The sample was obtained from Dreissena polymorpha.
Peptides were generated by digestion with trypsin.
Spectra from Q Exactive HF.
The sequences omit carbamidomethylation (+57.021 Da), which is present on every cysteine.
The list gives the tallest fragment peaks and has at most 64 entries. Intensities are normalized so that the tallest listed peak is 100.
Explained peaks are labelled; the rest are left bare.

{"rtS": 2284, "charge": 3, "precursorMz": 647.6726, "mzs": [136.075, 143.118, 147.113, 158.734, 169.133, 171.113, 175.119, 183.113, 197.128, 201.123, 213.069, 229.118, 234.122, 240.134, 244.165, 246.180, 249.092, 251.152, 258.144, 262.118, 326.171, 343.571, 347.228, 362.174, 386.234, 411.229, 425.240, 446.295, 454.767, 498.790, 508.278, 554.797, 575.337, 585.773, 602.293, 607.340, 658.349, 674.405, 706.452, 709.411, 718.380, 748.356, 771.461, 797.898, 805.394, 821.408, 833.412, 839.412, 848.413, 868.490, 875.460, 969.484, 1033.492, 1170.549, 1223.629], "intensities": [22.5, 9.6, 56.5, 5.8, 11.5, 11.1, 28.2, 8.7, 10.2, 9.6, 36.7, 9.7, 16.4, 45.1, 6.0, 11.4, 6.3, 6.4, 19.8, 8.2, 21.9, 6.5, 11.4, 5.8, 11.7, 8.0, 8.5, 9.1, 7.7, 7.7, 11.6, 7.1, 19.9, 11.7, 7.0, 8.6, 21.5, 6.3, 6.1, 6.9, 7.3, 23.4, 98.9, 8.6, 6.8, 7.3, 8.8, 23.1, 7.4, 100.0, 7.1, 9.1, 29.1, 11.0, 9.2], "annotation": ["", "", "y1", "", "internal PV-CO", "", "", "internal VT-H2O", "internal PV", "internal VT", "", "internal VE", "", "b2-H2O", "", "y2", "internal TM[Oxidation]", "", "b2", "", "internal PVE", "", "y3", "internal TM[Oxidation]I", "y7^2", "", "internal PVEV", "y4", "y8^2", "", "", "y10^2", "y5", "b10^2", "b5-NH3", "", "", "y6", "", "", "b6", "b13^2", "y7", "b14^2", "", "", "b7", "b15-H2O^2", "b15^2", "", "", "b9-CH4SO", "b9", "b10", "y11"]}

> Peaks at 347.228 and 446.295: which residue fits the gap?
Observed difference: 99.067. Matching residue: valine (V). Residue mass: 99.068.

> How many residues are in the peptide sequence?
17 amino acid residues.

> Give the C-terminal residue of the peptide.
Lysine, symbol K.

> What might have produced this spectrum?
KETM[Oxidation]IVDAEHPVEVTVK (secure, 99%)